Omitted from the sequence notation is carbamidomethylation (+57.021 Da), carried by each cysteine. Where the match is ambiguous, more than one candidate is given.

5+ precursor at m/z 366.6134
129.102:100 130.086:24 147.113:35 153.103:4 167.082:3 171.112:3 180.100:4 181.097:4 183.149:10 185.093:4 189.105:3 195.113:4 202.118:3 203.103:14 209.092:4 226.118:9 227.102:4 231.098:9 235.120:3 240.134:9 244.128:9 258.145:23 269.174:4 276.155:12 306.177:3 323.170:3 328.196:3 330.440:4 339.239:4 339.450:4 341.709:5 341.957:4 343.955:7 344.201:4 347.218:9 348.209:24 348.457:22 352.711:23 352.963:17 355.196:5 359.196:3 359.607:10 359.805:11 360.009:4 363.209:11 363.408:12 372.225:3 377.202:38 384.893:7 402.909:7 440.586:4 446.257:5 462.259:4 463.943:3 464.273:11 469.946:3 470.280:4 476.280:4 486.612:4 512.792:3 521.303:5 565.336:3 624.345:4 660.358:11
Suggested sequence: KDKPIKTETKPSVTEK
Assignment confidence: near certain
Calculated mass: 1828.0306 Da
Share of listed intensity explained: 55%
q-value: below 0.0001
Protein match: Microtubule-associated protein 1B (MAP1B, P46821)
Species: Homo sapiens
Measured neutral mass: 1828.031 Da
Residues the ladder does not order: K1-D2, P4-I5, K6-T9, P11-V13
Peak identities: 129.10 [y1-H2O], 130.09 [y1-NH3], 147.11 [y1], 180.10 [y3-H2O++], 189.11 [y3++], 226.12 [b2-H2O], 227.10 [b2-NH3], 244.13 [b2], 258.15 [y2-H2O], 276.16 [y2], 339.24 [internal-KPI], 347.22 [b6-NH3++], 355.20 [b3-NH3], 359.20 [y3-H2O], 363.21 [prec-NH3^5], 363.41 [prec-NH3^5 iso1], 372.23 [b3], 377.20 [y3], 462.26 [b8-NH3++], 486.61 [y13+++], 512.79 [b9-NH3++], 521.30 [b9++], 565.34 [b5-NH3], 624.35 [y11++], 660.36 [y6]

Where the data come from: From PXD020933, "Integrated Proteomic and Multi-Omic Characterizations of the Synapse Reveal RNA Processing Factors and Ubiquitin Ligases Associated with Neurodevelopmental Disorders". The study's record names Homo sapiens and Mus musculus. Recorded for this sample: strain: hiPSC-derived induced neurons; material: induced neurons; time: 3 weeks; extract: postsynaptic density fraction. Peptides were generated by digestion with trypsin. Instrument used: Q Exactive. Fragmentation used: HCD.